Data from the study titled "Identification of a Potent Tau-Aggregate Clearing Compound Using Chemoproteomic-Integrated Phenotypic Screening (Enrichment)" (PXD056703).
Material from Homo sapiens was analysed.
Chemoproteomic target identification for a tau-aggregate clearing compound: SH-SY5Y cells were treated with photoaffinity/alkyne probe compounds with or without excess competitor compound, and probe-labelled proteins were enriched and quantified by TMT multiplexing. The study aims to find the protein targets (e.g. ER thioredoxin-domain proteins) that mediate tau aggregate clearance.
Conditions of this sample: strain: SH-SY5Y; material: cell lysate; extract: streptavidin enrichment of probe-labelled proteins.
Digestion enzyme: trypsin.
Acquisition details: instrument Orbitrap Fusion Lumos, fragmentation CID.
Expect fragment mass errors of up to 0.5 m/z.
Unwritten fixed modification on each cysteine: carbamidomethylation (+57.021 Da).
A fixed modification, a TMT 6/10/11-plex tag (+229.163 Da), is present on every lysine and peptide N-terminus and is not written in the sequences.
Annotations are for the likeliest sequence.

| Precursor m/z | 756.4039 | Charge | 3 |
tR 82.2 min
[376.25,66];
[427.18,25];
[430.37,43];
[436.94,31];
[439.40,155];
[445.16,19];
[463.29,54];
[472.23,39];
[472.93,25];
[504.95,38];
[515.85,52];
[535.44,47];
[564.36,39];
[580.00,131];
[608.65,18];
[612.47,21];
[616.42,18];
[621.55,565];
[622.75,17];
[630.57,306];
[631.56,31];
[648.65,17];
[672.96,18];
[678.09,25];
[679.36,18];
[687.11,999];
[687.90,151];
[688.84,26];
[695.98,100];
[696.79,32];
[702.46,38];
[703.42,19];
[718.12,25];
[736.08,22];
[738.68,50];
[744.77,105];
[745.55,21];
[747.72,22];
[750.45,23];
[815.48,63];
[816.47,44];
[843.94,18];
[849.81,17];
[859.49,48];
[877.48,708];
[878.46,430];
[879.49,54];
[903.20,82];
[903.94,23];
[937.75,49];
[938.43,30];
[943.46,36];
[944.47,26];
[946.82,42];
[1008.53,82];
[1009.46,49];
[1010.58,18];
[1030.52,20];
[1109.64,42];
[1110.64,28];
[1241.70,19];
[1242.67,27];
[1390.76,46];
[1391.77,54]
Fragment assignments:
mz,ion
687.11,b14-18(2+)
877.48,y6
621.55,b13-18(2+)
878.46,y6 M+1
630.57,b13(2+)
439.40,y6(2+)
580.00,b12(2+)
744.77,b15(2+)
695.98,b14(2+)
903.20,b18(2+) or y17-18(2+)
1008.53,y7
376.25,y1
815.48,b7
463.29,y2
515.85,b10(2+)
1009.46,y7 M+1
535.44,b11-18(2+)
1390.76,b14
1109.64,y8
564.36,y3
504.95,y7(2+)
702.46,b6
943.46,b9
1110.64,y8 M+1
944.47,b9 M+1
427.18,b3-18
1030.52,b10
703.42,b6 M+1
679.36,y4
Rank 1: GTGSGLIGASGATMPTDTSK [99%]
Chemical formula: C89[13C]8H165N23[15N]2O34S
Explained intensity: 79%
Bonds covered: 12 of 19
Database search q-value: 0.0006
From protein: Chromobox protein homolog 2 (CBX2, Q14781)
Organism: Homo sapiens
Order taken from the database: G1-L6, G8-A9, G11-A12